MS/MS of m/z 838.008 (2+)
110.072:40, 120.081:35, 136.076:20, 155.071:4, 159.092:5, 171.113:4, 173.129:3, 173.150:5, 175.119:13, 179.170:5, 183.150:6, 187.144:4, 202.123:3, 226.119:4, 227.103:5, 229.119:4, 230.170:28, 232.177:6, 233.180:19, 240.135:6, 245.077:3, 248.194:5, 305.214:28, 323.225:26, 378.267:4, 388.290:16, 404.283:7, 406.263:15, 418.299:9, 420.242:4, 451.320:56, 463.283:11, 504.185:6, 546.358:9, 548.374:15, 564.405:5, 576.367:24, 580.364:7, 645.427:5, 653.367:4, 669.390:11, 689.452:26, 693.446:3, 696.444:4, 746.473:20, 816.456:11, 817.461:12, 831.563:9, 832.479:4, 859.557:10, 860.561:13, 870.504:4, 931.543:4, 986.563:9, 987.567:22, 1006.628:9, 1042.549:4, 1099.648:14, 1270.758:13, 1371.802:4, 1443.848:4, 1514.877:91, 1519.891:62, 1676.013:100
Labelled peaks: 451.320 = y1, 669.390 = y2, 816.456 = y3, 986.563 = y5, 1099.648 = y6, 406.263 = b1, 463.283 = b2, 576.367 = b3, 689.452 = b4, 746.473 = b5, 859.557 = b6, 1006.628 = b7, 378.267 = a1, 548.374 = a3, 831.563 = a6, 120.081 = imm(F), 159.092 = imm(W), 305.214 = tag ion, 817.461 = y3 M+1
Putative IDs: {"[+304.2071]-TGLLGIFW[+31.9898]K[+304.2071]": "90%"}
Theoretical neutral mass: 1674.0002 Da; Explained intensity: 35%; Backbone bonds with an ion: 8 of 8; Protein match: Protein kish (TMEM167A, A0A9F2R166); Precursor neutral mass: 1674.001 Da

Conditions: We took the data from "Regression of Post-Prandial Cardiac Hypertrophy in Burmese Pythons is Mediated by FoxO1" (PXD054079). The sample originates from Python bivittatus. Proteins were proteolysed with trypsin. Measurements were performed with Q Exactive HF-X as the instrument. The software merged each recognised isotope cluster into one peak at charge 1.